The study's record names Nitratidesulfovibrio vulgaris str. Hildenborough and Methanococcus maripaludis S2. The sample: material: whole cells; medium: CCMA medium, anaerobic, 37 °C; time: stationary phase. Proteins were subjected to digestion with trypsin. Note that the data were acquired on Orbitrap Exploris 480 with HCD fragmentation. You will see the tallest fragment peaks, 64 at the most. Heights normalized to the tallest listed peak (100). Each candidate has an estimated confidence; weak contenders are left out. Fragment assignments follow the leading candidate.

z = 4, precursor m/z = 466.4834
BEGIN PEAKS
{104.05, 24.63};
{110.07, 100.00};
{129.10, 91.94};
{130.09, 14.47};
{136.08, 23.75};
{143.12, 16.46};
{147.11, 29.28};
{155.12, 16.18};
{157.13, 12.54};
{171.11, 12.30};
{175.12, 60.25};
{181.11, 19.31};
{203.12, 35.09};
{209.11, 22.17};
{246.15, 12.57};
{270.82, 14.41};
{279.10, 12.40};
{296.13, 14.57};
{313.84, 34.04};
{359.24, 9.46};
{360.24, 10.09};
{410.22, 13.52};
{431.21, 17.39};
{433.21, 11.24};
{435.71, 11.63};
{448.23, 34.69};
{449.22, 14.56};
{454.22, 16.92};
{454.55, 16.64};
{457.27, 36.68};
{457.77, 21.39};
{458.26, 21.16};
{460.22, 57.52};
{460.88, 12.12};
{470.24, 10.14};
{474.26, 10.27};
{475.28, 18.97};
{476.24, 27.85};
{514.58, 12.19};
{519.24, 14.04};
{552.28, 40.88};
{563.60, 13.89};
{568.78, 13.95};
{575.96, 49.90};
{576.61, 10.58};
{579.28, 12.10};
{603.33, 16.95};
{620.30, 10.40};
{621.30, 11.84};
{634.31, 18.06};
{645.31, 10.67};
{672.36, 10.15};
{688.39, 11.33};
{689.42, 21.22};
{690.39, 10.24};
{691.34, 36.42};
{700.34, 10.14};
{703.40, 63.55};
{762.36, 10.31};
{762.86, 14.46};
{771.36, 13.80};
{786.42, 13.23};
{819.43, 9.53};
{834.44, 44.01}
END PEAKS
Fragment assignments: {"y1": 175.12, "y6+++": 270.82, "y7++": 470.24, "y7+++": 313.84, "y12+++": 476.24, "y13++": 771.36, "y13+++": 514.58, "y14+++": 552.28, "y15+++": 575.96, "b2": 209.11, "b6": 579.28, "b15+++": 563.60, "y8-NH3++": 519.24, "y9-NH3++": 568.78, "y10-NH3++": 634.31, "y13-H2O++": 762.36, "y13-NH3++": 762.86, "a2": 181.11, "imm. M": 104.05, "imm. H": 110.07}
Leading candidate: HALDAAMVDERRGEHR
How sure: 0.99
Modified residues: none
Molecular formula: C75H123N29O25S
Intensity explained: 36%
From protein: Phosphomethylpyrimidine synthase (thiC, Q72C73)
Measured neutral mass: 1861.904 Da
Order not fixed by the main ion series: M7-D9, R11-H15